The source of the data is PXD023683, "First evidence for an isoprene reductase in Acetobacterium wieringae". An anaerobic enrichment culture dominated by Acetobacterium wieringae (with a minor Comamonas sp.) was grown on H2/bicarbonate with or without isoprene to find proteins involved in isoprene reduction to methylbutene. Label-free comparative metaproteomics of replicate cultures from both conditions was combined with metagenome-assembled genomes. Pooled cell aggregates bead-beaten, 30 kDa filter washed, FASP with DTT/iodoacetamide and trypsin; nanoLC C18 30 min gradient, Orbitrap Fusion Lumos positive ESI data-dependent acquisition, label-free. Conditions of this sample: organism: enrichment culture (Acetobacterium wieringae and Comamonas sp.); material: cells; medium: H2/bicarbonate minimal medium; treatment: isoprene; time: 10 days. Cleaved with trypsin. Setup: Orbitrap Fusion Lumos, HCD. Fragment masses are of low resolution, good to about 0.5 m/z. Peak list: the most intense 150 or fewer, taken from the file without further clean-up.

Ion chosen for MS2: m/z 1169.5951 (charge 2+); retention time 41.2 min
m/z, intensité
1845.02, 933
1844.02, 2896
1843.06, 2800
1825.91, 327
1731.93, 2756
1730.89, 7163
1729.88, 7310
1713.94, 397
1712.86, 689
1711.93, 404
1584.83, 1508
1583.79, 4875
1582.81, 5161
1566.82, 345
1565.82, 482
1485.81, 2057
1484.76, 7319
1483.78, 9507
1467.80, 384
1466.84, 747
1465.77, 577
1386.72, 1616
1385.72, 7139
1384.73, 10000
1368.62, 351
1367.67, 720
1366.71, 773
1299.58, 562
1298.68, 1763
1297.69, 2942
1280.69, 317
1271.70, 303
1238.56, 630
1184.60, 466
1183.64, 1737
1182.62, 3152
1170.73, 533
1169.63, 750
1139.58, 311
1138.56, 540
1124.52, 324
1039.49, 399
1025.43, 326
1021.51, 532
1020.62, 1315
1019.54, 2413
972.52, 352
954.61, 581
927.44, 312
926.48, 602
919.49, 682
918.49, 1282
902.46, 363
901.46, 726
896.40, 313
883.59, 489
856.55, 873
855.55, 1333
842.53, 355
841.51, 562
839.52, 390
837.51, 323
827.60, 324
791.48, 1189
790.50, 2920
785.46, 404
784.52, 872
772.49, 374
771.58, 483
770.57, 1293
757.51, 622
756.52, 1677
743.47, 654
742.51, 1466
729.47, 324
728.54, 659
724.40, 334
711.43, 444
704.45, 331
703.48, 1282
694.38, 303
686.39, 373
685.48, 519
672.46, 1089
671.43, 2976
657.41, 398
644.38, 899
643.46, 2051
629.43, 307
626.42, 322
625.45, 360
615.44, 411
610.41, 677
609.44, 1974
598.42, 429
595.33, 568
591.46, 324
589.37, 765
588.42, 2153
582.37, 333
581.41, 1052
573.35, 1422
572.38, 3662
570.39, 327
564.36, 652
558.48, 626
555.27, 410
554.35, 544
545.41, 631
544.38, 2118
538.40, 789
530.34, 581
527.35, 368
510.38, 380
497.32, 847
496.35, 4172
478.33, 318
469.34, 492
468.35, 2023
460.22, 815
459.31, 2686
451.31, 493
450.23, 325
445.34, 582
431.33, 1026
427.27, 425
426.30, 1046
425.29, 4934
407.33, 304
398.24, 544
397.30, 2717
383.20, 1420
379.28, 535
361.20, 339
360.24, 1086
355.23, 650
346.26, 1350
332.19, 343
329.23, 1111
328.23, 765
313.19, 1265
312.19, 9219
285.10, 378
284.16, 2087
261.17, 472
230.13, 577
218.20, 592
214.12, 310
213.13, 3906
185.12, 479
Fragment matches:
218.20 y2+ +AK
346.26 y3+ +Q
459.31 y4+ +L
588.42 y5+ +E
703.48 y6+ +D
790.50 y7+ +S
918.49 y8+ +Q
1019.54 y9+ +T
1182.62 y10+ +Y
1297.69 y11+ +D
1384.73 y12+ +S
1483.78 y13+ +V
742.51 y13++
1582.81 y14+ +V
1729.88 y15+ +F
1843.06 y16+ +I
185.12 b2+ +LA
397.30 b4+ +PD
496.35 b5+ +V
609.44 b6+ +I
756.52 b7+ +F
855.55 b8+ +V
954.61 b9+ +V
328.23 y3-H2O+
329.23 y3-NH3+
570.39 y5-H2O+
685.48 y6-H2O+
901.46 y8-NH3+
1280.69 y11-NH3+
1366.71 y12-H2O+
1465.77 y13-H2O+
1466.84 y13-NH3+
1565.82 y14-NH3+
1711.93 y15-H2O+
1712.86 y15-NH3+
379.28 b4-H2O+
478.33 b5-H2O+
591.46 b6-H2O+
837.51 b8-H2O+
468.35 a5+
581.41 a6+
728.54 a7+
827.60 a8+
398.24 b4+ isotope
460.22 y4+ isotope
497.32 b5+ isotope
589.37 y5+ isotope
610.41 b6+ isotope
704.45 y6+ isotope
757.51 b7+ isotope
791.48 y7+ isotope
856.55 b8+ isotope
902.46 y8-NH3+ isotope
919.49 y8+ isotope
1020.62 y9+ isotope
1183.64 y10+ isotope
1298.68 y11+ isotope
1385.72 y12+ isotope
1467.80 y13-NH3+ isotope
1484.76 y13+ isotope
1566.82 y14-NH3+ isotope
1583.79 y14+ isotope
1713.94 y15-NH3+ isotope
1730.89 y15+ isotope
1844.02 y16+ isotope
Putative peptide: LAPDVIFVVSDYTQSDELQAK
How sure: secure
Modifications: none
Intensity explained: 61%
Bond coverage: 17 of 20
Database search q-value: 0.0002
Measured neutral mass: 2337.176 Da